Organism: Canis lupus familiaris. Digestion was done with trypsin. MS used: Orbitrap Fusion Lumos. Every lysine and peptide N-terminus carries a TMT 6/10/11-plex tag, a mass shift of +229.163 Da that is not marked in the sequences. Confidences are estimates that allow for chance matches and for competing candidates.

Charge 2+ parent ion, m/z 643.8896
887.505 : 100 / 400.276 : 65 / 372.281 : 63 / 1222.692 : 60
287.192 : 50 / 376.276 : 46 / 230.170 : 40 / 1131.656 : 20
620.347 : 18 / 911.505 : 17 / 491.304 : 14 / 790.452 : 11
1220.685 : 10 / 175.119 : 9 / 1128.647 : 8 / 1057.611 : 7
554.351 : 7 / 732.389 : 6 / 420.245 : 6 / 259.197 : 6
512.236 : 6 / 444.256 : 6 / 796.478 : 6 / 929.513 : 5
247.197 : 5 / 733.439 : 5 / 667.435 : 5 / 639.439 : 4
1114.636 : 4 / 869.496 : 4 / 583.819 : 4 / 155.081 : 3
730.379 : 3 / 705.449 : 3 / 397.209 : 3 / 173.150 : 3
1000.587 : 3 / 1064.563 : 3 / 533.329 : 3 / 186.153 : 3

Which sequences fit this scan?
{"GIPGIEDK": "near certain"}

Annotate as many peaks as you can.
376.276: y1 +K, 491.304: y2 +D, 620.347: y3 +E, 790.452: y5 +GI, 887.505: y6 +P, 444.256: y6^2, 1000.587: y7 +I, 287.192: b1 +G, 400.276: b2 +I, 554.351: b4 +PG, 667.435: b5 +I, 796.478: b6 +E, 911.505: b7 +D, 869.496: y6-H2O, 259.197: a1, 372.281: a2, 639.439: a5, 155.081: int PG, 397.209: int PGIE, 512.236: int PGIED, 230.170: whole tag

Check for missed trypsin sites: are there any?
None.

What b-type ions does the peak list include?
b1, b2, b4, b5, b6 and b7.

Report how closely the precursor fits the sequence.
A theoretical m/z of 643.8896 puts the error at -0.1 ppm.